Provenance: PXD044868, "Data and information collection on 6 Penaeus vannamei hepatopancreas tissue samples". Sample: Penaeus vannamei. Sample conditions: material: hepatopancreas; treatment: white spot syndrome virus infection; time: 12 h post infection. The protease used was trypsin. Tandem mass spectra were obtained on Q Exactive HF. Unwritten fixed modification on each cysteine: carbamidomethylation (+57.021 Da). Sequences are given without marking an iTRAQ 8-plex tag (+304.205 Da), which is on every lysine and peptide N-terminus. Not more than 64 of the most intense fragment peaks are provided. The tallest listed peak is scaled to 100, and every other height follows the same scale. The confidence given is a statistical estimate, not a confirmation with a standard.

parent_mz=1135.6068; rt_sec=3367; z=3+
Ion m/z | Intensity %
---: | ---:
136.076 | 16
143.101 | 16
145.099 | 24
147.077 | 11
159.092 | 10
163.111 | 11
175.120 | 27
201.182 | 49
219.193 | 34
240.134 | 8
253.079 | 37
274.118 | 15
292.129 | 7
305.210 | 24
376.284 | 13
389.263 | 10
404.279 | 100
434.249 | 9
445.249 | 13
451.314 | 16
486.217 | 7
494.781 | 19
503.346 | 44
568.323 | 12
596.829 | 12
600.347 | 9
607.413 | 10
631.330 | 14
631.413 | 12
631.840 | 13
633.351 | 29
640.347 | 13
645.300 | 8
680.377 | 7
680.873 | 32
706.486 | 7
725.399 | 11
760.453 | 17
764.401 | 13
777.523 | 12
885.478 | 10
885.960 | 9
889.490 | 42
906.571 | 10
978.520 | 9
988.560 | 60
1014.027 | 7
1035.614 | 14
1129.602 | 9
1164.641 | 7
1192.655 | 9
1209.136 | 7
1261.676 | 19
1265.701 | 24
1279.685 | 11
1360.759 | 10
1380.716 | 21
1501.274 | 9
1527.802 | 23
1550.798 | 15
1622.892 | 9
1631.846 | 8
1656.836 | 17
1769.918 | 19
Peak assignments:
- 175.120: y1 +R
- 607.413: y2 +K
- 706.486: y3 +V
- 777.523: y4 +A
- 389.263: y4²⁺
- 906.571: y5 +E
- 1035.614: y6 +E
- 1164.641: y7 +E
- 1265.701: y8 +T
- 633.351: y8²⁺
- 1380.716: y9 +D
- 1527.802: y10 +F
- 764.401: y10²⁺
- 1656.836: y11 +E
- 1769.918: y12 +L
- 885.478: y12²⁺
- 978.520: y14²⁺ +SV
- 1014.027: y15²⁺ +A
- 1209.136: y19²⁺
- 1501.274: y24²⁺
- 404.279: b1 +V
- 503.346: b2 +V
- 631.413: b3 +Q
- 760.453: b4 +E
- 889.490: b5 +E
- 988.560: b6 +V
- 1192.655: b8 +FG
- 1279.685: b9 +S
- 1261.676: b9-H2O
- 1360.759: b10-H2O
- 376.284: a1
- 1129.602: parent-H2O³⁺
- 274.118: int(FGS-H2O)
- 292.129: int(FGS)
- 486.217: int(VQEE)
- 305.210: intact tag
Potential peptides:
1. VVQEEVFGSVASVLEFDTEEEAVKR, very high
PTMs: only the fixed ones; Share of listed intensity explained: 61%; Cleavages seen: 22 of 24; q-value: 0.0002; Neutral mass: 3403.799 Da